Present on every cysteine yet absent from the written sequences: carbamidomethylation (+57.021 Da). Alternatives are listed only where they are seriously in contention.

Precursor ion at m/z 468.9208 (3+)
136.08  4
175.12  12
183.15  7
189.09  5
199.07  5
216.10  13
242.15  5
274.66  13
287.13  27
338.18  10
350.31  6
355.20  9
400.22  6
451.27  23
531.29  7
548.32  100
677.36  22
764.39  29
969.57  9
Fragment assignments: {"y4": 548.32, "y6": 764.39, "b3": 287.13, "y3": 451.27, "y5": 677.36, "b2": 216.10, "y4²⁺": 274.66, "y1": 175.12, "y2": 338.18, "y4-NH3": 531.29, "b4": 400.22, "int. LQ": 242.15, "b2-NH3": 199.07, "Imm-Y": 136.08}
Proposed peptides: {"TNALQISEPLYR": 0.99}
Modified residues: none
Calculated mass: 1403.7409 Da
Intensity explained: 89%
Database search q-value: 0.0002
Protein: Nebulin (Neb, A0A571BF58)
Taxon: Mus musculus
Residues whose order the peaks leave open: T1-N2, Q5-I6

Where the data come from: Taxon: Mus musculus. The study examines homozygous knock-in mice carrying the myofibrillar myopathy-associated filamin C p.W2711X truncation to uncover mechanisms of sarcomeric lesion formation. Type I and type II fibers were laser-microdissected from soleus muscle of homozygous and wild-type mice and compared by label-free spectral-counting proteomics. Conditions of this sample: material: soleus muscle fiber sarcoplasm, laser-microdissected; extract: tryptic digest. The protease used was trypsin. Spectra were acquired on Q Exactive.